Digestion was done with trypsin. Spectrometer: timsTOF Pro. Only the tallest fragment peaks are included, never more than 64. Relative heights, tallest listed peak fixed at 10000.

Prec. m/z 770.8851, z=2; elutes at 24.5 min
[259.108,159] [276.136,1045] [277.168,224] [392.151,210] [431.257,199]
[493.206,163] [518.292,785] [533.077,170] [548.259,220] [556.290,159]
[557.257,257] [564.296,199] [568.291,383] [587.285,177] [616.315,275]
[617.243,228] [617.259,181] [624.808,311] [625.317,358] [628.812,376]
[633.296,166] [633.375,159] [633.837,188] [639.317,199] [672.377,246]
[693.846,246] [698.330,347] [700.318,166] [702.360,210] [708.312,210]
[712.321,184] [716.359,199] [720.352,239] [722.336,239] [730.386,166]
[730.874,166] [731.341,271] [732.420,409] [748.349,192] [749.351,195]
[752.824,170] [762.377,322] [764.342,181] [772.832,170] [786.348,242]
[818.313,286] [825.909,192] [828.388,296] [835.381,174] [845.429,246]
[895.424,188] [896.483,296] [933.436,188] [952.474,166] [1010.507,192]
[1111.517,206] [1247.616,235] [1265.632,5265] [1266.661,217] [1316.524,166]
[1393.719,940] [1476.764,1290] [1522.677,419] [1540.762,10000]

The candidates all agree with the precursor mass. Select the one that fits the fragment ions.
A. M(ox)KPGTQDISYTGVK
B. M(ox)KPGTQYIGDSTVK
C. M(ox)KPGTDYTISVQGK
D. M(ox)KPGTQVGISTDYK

C, M(ox)KPGTDYTISVQGK.

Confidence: 99%
Peak identities: 259.108 -> b2-NH3+; 276.136 -> b2+; 431.257 -> y4+; 518.292 -> y5+; 556.290 -> y10++; 624.808 -> y12-NH3++; 732.420 -> y7+; 762.377 -> parent-NH3++; 1010.507 -> y9+; 1247.616 -> y12-H2O+; 1265.632 -> y12+; 1393.719 -> y13+; 1540.762 -> parent+